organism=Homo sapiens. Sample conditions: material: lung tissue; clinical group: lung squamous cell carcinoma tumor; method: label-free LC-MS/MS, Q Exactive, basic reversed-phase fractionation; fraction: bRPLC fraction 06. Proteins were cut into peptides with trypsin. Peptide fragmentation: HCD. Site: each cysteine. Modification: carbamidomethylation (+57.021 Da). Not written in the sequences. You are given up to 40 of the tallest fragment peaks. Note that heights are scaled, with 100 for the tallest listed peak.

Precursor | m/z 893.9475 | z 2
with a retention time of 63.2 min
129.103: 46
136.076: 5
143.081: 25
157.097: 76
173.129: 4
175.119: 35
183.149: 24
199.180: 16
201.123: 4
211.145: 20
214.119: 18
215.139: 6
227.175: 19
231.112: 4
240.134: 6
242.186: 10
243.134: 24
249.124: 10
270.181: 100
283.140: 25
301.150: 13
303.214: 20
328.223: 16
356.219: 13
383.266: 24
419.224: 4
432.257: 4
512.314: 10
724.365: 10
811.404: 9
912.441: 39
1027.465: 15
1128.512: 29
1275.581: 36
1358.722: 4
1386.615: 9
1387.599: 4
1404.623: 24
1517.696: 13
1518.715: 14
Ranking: {"[Carbamyl]-LLLEFTDTSYEEKR": "confident, 99%"}
Modified residues: carbamylation on the N-terminus; Formula: C79H123N19O28; Error: +1.1 ppm; Intensity explained: 77%; Bond coverage: 12 of 13; Species: Homo sapiens; Neutral mass: 1785.880 Da
Explained peaks: 129.103 a1, 136.076 imm. Y, 157.097 b1, 175.119 y1, 199.180 internal LL-CO, 215.139 internal LE-CO, 227.175 internal LL, 231.112 internal FT-H2O, 242.186 a2, 243.134 internal LE, 249.124 internal FT, 270.181 b2, 303.214 y2, 356.219 internal LLE, 383.266 b3, 432.257 y3, 512.314 b4, 724.365 y5, 811.404 y6, 912.441 y7, 1027.465 y8, 1128.512 y9, 1275.581 y10, 1386.615 y11-H2O, 1387.599 y11-NH3, 1404.623 y11, 1517.696 y12